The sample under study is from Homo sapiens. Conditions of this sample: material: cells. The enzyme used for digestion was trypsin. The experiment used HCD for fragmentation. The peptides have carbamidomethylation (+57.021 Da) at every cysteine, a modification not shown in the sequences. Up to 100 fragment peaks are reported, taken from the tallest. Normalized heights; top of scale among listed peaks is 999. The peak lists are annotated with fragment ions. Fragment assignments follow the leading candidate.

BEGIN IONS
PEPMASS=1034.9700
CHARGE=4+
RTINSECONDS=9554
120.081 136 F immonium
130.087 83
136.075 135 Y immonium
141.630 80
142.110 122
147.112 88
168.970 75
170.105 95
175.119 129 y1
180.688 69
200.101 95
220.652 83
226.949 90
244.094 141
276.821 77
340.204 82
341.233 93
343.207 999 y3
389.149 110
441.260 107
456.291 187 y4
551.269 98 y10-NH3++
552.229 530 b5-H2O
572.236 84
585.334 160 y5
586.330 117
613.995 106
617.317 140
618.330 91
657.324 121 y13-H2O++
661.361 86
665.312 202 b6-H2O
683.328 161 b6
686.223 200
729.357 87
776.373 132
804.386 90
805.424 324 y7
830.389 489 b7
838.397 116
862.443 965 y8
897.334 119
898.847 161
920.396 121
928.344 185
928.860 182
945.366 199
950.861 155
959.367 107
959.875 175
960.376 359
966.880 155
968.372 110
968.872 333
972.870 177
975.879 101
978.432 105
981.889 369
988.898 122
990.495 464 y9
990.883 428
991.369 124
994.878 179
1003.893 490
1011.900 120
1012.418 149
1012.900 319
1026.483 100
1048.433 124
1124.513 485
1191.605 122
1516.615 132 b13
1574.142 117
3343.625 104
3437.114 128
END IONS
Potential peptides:
1. EPLDDLFPN(deam)DEDDPGQGIQQQHSSAAAAAQQGGYEIPAR 0.25
2. EPLDDLFPNDEDDPGQGIQQQHSSAAAAAQQGGYEIPAR isolated at M+1 0.10
3. EPLDDLFPNDEDDPGQGIQQQ(deam)HSSAAAAAQQGGYEIPAR 0.10
4. EPLDDLFPNDEDDPGQ(deam)GIQQQHSSAAAAAQQGGYEIPAR 0.10